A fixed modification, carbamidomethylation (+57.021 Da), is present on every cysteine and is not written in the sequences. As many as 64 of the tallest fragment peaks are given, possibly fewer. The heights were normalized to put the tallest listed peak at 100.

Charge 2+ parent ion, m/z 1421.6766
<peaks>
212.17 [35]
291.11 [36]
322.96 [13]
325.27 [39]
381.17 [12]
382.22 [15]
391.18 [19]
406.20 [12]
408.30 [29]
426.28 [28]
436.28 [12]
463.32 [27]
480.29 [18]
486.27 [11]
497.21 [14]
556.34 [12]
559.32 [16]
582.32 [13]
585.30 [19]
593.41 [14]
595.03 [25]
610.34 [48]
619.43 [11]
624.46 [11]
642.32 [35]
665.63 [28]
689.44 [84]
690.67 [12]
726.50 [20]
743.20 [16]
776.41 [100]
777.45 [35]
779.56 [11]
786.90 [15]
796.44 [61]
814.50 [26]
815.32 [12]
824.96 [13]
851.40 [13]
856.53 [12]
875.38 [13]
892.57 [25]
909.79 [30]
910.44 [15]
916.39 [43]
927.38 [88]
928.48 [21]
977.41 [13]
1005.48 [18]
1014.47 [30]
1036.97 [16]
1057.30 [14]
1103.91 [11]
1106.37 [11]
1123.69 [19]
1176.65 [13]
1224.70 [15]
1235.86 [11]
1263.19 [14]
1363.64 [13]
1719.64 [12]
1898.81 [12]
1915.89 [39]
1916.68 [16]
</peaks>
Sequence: MGEPNLTALPVSSYSATFTVSPEGDGSK
Confidence: secure
PTMs: none | Molecular formula: C123H192N30O45S | Calculated monoisotopic mass: 2841.3379 Da | Backbone bonds with an ion: 11 of 27 | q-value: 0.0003 | Neutral mass: 2841.339 Da | Order taken from the database: M1-E3, P4-L6, T7-A8, P10-A16, T17-T19, P22-E23, G26-K28
Peak annotations: 291.11: y3+, 406.20: y4+, 463.32: y5+, 624.46: b6-H2O+, 642.32: b6+, 689.44: y7+, 726.50: b7-NH3+, 776.41: y8+, 777.45: y8+ isotope, 796.44: b8-H2O+, 814.50: b8+, 815.32: b8+ isotope, 875.38: y9+, 910.44: b9-NH3+, 927.38: b9+, 928.48: b9+ isotope, 1123.69: b11+ or y11+, 1224.70: y12+, 1263.19: y25++, 1915.89: y19+

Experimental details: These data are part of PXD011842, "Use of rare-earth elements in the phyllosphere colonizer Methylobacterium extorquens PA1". The sample analysed here came from Methylorubrum extorquens PA1. Conditions of this sample: strain: PA1; material: bacterial cells. The peptides result from digestion with trypsin. MS2 spectra: HCD, acquired on Orbitrap Fusion. Low-resolution MS/MS; allow 0.5 m/z on fragment masses.